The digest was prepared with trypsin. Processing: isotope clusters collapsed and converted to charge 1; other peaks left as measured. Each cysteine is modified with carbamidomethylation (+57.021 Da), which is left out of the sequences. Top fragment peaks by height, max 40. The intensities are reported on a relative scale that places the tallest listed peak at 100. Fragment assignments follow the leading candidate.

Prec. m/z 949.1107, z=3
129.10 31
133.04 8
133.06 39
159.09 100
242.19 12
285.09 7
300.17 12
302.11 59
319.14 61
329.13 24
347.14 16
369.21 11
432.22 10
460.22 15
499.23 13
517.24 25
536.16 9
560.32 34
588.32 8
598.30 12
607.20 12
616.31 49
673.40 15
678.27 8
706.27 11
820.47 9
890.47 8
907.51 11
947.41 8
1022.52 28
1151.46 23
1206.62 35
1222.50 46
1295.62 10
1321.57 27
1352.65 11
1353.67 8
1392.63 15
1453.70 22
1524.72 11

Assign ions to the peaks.
y(1) = 133.06, y(2) = 319.14, y(3) = 432.22, y(4) = 560.32, y(5) = 673.40, y(6) = 820.47, y(7) = 907.51, y(8) = 1022.52, y(10) = 1295.62, y(11) = 1352.65, y(12) = 1453.70, y(13) = 1524.72, b(3) = 347.14, b(4) = 460.22, b(5) = 517.24, b(6) = 616.31, b(9) = 947.41, b(11) = 1151.46, b(12) = 1222.50, b(13) = 1321.57, y(2)-NH3 = 302.11, y(7)-NH3 = 890.47, b(3)-H2O = 329.13, b(5)-H2O = 499.23, b(6)-H2O = 598.30, a(6) = 588.32, internal-LK = 242.19, internal-IW = 300.17, imm C(cam) = 133.04, imm W = 159.09

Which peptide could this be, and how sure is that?
#1 VSCLGVTDDGM[Oxidation]AVATGSWDSFLKIWN: 0.99

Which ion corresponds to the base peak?
m/z: 159.09 | Ion: imm W | Description: the immonium ion of tryptophan

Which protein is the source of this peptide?
Guanine nucleotide-binding protein G(I)/G(S)/G(T) subunit beta-2 (GNB2, P62879, Homo sapiens), residues 315 to 340 (shared; other genes: 2).

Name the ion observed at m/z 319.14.
That's y(2) at m/z 319.14, in other words the last 2 residues (WN), charge 1+.

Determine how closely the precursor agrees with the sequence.
Calc. m/z 949.1106, error +0.1 ppm.